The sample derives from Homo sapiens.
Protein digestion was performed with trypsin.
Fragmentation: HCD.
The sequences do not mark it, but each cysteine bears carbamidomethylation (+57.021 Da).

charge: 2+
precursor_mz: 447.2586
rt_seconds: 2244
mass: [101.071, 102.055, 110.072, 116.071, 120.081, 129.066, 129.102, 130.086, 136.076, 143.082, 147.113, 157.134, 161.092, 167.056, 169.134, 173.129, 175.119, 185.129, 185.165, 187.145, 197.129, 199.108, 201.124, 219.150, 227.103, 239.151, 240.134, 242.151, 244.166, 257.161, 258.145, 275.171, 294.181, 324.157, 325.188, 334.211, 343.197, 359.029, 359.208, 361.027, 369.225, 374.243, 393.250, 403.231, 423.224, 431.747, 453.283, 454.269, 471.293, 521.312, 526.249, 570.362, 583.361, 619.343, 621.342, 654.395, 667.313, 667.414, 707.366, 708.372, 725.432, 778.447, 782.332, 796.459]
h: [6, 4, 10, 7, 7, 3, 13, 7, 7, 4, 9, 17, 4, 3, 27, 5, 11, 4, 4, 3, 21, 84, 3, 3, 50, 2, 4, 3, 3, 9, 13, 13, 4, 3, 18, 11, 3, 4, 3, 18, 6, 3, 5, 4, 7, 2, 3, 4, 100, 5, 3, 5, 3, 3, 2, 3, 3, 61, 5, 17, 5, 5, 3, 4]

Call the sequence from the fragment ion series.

The uncharged mass of the precursor at m/z 447.2586 (2+) is 892.503 Da.

y series | from C-terminus | start H2O + H+ (19.018):
y1 147.113: +128.095 = K
y2 275.171: +128.058 = Q
y3 374.243: +99.072 = V
y4 471.293: +97.050 = P
y5 570.362: +99.069 = V
y6 667.414: +97.052 = P
y7 796.459: +129.045 = E
The whole peptide (MH+) lies 97.05 above the last y ion, matching P

b fragments, read from the N-terminus, starting with one proton (1.007):
b2 227.103: +226.096 = possibly E + P
b3 324.157: +97.054 = P
b4 423.224: +99.067 = V
b6 619.343: +196.119 = possibly P + V
What remains between the final b ion and the whole peptide (MH+, less water)? 256.16 = possibly K + Q

So the match is PEPVPVQK, and its mass works out to 892.502 Da.

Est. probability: 99%
Fragment ions:
101.071 → immonium Q
102.055 → immonium E
129.102 → y1-H2O
130.086 → y1-NH3
147.113 → y1
169.134 → int(PV-CO)
197.129 → int(PV)
199.108 → a2
227.103 → b2
257.161 → y2-H2O
258.145 → y2-NH3
275.171 → y2
294.181 → int(PVP)
324.157 → b3
325.188 → int(PVQ)
334.211 → y6++
374.243 → y3
393.250 → int(PVPV)
423.224 → b4
453.283 → y4-H2O
454.269 → y4-NH3
471.293 → y4
521.312 → int(PVPVQ)
570.362 → y5
619.343 → b6
667.414 → y6
778.447 → y7-H2O
796.459 → y7